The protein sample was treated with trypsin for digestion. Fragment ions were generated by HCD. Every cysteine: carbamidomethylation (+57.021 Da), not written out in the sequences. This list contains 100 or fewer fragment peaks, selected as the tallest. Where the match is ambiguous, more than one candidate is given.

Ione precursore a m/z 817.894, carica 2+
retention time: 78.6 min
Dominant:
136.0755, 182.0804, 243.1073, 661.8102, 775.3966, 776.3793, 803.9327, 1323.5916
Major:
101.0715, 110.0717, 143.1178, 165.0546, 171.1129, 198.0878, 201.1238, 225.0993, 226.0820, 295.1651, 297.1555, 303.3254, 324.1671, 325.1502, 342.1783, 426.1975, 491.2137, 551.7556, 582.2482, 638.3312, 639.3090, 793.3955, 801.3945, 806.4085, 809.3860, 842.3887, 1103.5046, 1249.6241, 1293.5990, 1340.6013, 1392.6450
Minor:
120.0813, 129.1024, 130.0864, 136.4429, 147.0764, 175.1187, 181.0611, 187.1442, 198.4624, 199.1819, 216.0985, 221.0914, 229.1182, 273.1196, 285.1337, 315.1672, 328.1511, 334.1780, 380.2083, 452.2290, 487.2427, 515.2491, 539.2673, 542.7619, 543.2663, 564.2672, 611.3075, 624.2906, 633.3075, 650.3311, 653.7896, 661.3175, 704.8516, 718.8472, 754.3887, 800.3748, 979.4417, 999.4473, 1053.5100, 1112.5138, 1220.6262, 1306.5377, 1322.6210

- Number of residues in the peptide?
  Residue count: 14.

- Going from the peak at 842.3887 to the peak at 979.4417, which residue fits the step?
  With a residue mass of 137.0589, histidine (H) matches the gap of 137.0530.

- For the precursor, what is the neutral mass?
  The calculation (m/z − 1.00728) × 2 returns 1633.773 Da.

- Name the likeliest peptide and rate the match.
  QNVTNVHPTEYGLY, 99%

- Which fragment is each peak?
  a1 101.07, immonium H 110.07, immonium Y 136.08, int GL-CO 143.12, int GL 171.11, y1 182.08, int TN-H2O 198.09, int VT 201.12, int TN 216.10, int YG 221.09, b2-H2O 225.10, b2-NH3 226.08, b2 243.11, y2 295.17, int NVT-H2O 297.16, int NVT 315.17, b3-H2O 324.17, b3-NH3 325.15, int PTE 328.15, b3 342.18, b4-NH3 426.20, b9-H2O++ 487.24, int PTEY 491.21, y4 515.25, b5-H2O 539.27, b11-H2O++ 633.31, b6-H2O 638.33, b6-NH3 639.31, int PTEYGL 661.32, b12-H2O++ 661.81, b13-NH3++ 718.85, b7-H2O 775.40, b7-NH3 776.38, b7 793.40, p-NH3++ 809.39, y7 842.39, y8 979.44, b10-NH3 1103.50, y11 1293.60, b12-H2O 1322.62, b12-NH3 1323.59, b12 1340.60

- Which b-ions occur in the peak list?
  b2, b3, b7 and b12.

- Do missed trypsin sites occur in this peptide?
  No, none.

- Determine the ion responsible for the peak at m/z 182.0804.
  m/z 182.0804 corresponds to y1, i.e. the last residue (Y), charge 1+.

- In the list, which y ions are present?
  y1, y2, y4, y7, y8 and y11.